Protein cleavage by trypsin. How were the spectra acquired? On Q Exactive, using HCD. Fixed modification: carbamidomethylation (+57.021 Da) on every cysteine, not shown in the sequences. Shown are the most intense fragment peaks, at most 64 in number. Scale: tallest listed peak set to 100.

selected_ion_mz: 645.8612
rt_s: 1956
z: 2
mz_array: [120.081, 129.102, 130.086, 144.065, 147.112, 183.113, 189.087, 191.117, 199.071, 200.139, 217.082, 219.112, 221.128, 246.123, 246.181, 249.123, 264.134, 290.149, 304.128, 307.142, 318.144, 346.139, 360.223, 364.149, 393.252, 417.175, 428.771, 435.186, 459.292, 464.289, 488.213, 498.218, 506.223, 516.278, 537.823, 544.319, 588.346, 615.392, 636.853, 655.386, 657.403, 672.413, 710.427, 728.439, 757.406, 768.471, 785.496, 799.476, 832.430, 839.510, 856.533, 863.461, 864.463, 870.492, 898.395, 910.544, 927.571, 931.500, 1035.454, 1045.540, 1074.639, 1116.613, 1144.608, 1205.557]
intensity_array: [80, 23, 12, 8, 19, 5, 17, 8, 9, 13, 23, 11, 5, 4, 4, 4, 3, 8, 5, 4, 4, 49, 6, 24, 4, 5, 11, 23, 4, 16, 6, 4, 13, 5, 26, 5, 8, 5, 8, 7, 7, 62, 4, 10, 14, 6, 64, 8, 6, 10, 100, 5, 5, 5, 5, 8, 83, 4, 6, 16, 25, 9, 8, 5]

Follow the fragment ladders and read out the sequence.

Precursor at m/z 645.8612 and 2+, hence neutral mass 1289.708 Da.

y series (read from the C-terminus; start 19.018, water plus a proton):
y1 147.112: +128.094 = K
y2 246.181: +99.069 = V
y3 360.223: +114.042 = N
y4 459.292: +99.069 = V
y5 615.392: +156.100 = R
y6 672.413: +57.021 = G
y7 785.496: +113.083 = L/I
y8 856.533: +71.037 = A
y9 927.571: +71.038 = A
y10 1074.639: +147.068 = F
What is left from the last y ion to MH+: 216.08 = a gap that fits D + T, or E + S (order open)

Reading the b ions from the N-terminus, with a proton (1.007) as the start:
b2 217.082: +216.075 = a gap that fits D + T, or E + S (order open)
b3 364.149: +147.067 = F
b4 435.186: +71.037 = A
b5 506.223: +71.037 = A
b(n) 832.430: +326.207 = a stretch of undetermined residues
b(n) 931.500: +99.070 = V
b(n) 1045.540: +114.040 = N
b(n) 1144.608: +99.068 = V
From the last b ion to the whole peptide (MH+, less water): 128.10 = K

Reading, N- to C-terminus: <216.075>FAALGRVNVK (unresolved stretches are given as masses). L is written for L/I.

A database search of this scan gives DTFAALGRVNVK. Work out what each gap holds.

216.075: DT, 216.075 by calculation
The peptide's calculated mass is 1289.709 Da.

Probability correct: 0.99
Fragment ions: 120.081 [imm(F)] | 129.102 [y1-H2O] | 130.086 [y1-NH3] | 147.112 [y1] | 189.087 [a2] | 191.117 [int(FA-CO)] | 199.071 [b2-H2O] | 217.082 [b2] | 219.112 [int(FA)] | 221.128 [int(TF-CO)] | 246.181 [y2] | 249.123 [int(TF)] | 290.149 [int(FAA)] | 346.139 [b3-H2O] | 360.223 [y3] | 364.149 [b3] | 393.252 [y7++] | 417.175 [b4-H2O] | 428.771 [y8++] | 435.186 [b4] | 459.292 [y4] | 464.289 [y9++] | 488.213 [b5-H2O] | 506.223 [b5] | 537.823 [y10++] | 588.346 [y11++] | 615.392 [y5] | 636.853 [p-H2O++] | 655.386 [y6-NH3] | 672.413 [y6] | 768.471 [y7-NH3] | 785.496 [y7] | 832.430 [b8] | 839.510 [y8-NH3] | 856.533 [y8] | 910.544 [y9-NH3] | 927.571 [y9] | 931.500 [b9] | 1045.540 [b10] | 1074.639 [y10] | 1116.613 [a11] | 1144.608 [b11]